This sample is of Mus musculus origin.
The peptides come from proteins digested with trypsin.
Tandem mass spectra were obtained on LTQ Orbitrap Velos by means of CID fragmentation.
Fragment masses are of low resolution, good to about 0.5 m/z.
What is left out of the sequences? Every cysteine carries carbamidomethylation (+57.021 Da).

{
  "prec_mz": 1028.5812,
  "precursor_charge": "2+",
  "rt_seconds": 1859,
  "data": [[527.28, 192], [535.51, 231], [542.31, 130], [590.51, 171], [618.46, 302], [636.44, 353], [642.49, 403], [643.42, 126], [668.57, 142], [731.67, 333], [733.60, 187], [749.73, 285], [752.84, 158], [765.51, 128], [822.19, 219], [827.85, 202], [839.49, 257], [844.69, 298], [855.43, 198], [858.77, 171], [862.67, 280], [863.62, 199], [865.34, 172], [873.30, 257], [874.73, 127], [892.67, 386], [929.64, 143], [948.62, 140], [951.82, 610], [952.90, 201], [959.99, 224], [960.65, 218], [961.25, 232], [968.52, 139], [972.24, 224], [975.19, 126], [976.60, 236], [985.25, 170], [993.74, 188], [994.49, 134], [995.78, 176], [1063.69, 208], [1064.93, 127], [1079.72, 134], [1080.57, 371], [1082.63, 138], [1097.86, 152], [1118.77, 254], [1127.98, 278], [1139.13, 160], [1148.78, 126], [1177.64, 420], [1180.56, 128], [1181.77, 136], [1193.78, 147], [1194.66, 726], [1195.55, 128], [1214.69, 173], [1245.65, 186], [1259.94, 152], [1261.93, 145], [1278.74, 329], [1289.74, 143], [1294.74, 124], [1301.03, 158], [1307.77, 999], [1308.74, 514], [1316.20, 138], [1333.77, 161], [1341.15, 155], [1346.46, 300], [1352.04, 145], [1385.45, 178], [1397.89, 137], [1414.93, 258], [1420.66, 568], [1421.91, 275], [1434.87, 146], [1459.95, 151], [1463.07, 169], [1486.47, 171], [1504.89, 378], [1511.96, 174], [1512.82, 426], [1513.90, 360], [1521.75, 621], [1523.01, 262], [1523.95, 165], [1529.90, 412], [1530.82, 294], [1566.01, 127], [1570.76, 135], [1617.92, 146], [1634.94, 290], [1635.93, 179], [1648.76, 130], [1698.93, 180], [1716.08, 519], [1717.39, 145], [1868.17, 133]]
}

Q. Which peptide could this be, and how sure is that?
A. K(+8)GDILTLLNSTNK(+8)DWWK(+8)
Confidence: 99%

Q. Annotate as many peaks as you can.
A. 527.28: y3 | 535.51: b5 | 618.46: b6-H2O | 636.44: b6 | 642.49: y4 | 643.42: y4 iso1 | 844.69: b8-H2O | 862.67: b8 | 863.62: b8 iso1 | 874.73: y14 2+ | 892.67: y6 | 951.82: b16 2+ or y16-H2O 2+ | 960.65: y16 2+ | 976.60: b9 | 993.74: y7 | 1063.69: b10 | 1080.57: y8 | 1194.66: y9 | 1195.55: y9 iso1 | 1278.74: b12 | 1289.74: y10-H2O | 1307.77: y10 | 1308.74: y10 iso1 | 1397.89: b13-NH3 | 1414.93: b13 | 1420.66: y11 | 1511.96: b14-H2O | 1521.75: y12 | 1529.90: b14 | 1530.82: b14 iso1 | 1617.92: y13-NH3 | 1634.94: y13 | 1635.93: y13 iso1 | 1698.93: b15-NH3 | 1716.08: b15

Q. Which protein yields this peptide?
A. Spectrin alpha chain, non-erythrocytic 1 (Sptan1, P16546), residues 990 to 1006.

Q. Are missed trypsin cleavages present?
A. No, none.

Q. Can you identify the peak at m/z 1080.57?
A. The ion observed at m/z 1080.57 is y8. It represents the last 8 residues (STNKDWWK), charge 1+.

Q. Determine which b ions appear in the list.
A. b5, b6, b8, b9, b10, b12, b13, b14 and b15.